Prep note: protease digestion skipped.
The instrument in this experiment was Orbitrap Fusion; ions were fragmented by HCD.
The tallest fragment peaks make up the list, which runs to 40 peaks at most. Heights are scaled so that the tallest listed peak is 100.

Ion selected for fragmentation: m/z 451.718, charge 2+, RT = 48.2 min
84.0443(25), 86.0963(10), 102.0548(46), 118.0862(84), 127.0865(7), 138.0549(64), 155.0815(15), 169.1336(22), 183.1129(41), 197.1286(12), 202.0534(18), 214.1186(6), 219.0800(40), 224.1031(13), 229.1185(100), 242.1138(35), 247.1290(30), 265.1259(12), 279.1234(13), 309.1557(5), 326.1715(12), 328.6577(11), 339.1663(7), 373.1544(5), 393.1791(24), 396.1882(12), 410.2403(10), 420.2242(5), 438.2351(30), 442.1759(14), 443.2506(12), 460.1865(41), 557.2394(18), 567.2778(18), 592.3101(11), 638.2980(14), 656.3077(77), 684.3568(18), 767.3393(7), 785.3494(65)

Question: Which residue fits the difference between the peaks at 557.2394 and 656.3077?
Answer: For a gap of 99.0683, the match is valine (V), with residue mass 99.0684.

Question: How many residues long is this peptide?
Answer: Length: 9 residues.

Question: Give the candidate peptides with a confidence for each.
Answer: AM[Oxidation]PGSPVEV
Conf.: confident

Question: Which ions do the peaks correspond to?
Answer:
ion	m/z
y2-H2O	229.12
y1	118.09
b7	656.31
b8	785.35
E immonium	102.05
b5	460.19
b2	219.08
internal PGS	242.11
y2	247.13
internal PGSPV	438.24
E-H2O immonium	84.04
internal PV-CO	169.13
y7	684.36
b6	557.24
internal PGSPVE	567.28
b2-CH4SO	155.08
b5-H2O	442.18
b7-H2O	638.30
internal PGS-H2O	224.10
b5-CH4SO	396.19
internal PVE	326.17
internal PV	197.13
y4	443.25
b7-CH4SO	592.31
internal PGSP	339.17
b8-H2O	767.34
b4-CH4SO	309.16
b4	373.15